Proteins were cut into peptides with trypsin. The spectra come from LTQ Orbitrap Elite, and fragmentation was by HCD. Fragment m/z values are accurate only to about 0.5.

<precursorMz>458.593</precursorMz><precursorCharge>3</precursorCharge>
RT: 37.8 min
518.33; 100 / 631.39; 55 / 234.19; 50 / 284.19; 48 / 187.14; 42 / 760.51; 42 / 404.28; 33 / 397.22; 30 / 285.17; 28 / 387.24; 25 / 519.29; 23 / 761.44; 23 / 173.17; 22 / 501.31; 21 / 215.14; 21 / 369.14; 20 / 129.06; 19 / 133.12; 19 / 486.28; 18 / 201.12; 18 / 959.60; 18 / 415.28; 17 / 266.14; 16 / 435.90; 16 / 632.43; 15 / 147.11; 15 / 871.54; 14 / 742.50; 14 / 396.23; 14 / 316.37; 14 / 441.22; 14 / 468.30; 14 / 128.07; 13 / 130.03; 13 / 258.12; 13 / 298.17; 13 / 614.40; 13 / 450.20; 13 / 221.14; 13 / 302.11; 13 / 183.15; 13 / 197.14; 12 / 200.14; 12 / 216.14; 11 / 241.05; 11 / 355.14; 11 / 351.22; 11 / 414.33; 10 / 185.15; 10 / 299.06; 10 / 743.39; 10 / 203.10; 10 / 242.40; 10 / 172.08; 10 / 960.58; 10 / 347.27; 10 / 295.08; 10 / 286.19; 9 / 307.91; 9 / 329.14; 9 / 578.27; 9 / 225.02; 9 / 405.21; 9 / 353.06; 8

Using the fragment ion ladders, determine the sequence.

Precursor neutral mass is 1372.757 Da (m/z 458.593, charge state 3+).

Series: y; read from: C-terminus; start: water plus a proton (19.018):
y1 147.11: +128.09 = K/Q
y2 234.19: +87.08 = S
y3 347.27: +113.08 = L/I
y4 404.28: +57.01 = G
y5 518.33: +114.05 = N
y6 631.39: +113.06 = L/I
y7 760.51: +129.12 = E
y9 959.60: +199.09 = perhaps A + K/Q (order unknown)
Difference between MH+ and the last y ion: 414.16 = a gap that this step does not resolve

b series, read from the N-terminus, beginning at a proton (1.007):
b2 201.12: +200.11 = perhaps A + E, or C + P, or L/I + S, or T + V (order unknown)
b3 302.11: +100.99 = T
b4 415.28: +113.17 = L/I
b5 486.28: +71.00 = A

Joining the ladders at b 486.28 and y 760.51: 127.98 = K/Q

These steps get as far as <gap 200.11>TLA(K/Q)ELNGLS(K/Q), leaving the gaps open. L is written for L/I.

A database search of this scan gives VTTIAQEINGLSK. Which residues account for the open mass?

- VT: calculated 200.116, observed 200.11
Total: 1372.756 Da calculated, 1372.757 Da from the precursor.

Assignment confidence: very strong, 99%
Peak identities: 518.33 (y5), 631.39 (y6), 234.19 (y2), 284.19 (b3-H2O), 760.51 (y7), 404.28 (y4), 387.24 (y4-NH3 or a4), 519.29 (y5 isotope), 761.44 (y7 isotope), 173.17 (a2), 501.31 (y5-NH3), 486.28 (b5), 201.12 (b2), 959.60 (y9), 415.28 (b4), 632.43 (y6 isotope), 147.11 (y1), 316.37 (y6++), 468.30 (b5-H2O), 614.40 (b6 or b12++), 302.11 (b3), 183.15 (b2-H2O), 960.58 (y9 isotope), 347.27 (y3), 405.21 (y4 isotope)